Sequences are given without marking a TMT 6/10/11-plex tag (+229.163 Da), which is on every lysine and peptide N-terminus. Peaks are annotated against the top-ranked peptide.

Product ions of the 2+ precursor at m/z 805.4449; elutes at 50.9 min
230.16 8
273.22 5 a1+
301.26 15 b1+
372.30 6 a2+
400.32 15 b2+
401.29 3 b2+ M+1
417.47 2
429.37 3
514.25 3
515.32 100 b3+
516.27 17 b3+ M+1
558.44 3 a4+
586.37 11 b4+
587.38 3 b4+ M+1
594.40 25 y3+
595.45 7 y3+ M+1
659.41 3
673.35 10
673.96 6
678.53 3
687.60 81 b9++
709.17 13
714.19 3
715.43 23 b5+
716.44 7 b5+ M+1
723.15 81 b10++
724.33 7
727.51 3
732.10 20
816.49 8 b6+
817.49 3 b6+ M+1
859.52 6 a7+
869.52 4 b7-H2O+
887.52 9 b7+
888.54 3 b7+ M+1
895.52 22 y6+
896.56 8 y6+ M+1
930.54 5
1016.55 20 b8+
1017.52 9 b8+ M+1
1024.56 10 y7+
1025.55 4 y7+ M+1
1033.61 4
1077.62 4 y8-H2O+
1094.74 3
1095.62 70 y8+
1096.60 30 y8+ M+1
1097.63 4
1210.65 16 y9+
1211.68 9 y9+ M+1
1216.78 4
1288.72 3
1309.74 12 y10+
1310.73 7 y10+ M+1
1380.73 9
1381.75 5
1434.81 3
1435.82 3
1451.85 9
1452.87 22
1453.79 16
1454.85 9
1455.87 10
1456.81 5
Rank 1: AVDAETAEKAF (firm, 99%)
Modifications: only the fixed ones
Formula: C66[13C]8H118N14[15N]2O23
Calculated mass: 1608.8765 Da
Error: -0.8 ppm
Bonds covered: 10 of 10
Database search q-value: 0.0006
Protein's organism: Streptococcus sp.
Stretches of unproven order: none

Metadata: Sample species: Homo sapiens. Recorded for this sample: extract: KDM4C chromatin immunoprecipitation (RIME). The digest was prepared with trypsin. Peptides were fragmented with CID and the spectra were recorded on LTQ Orbitrap Velos. Expect fragment mass errors of up to 0.5 m/z.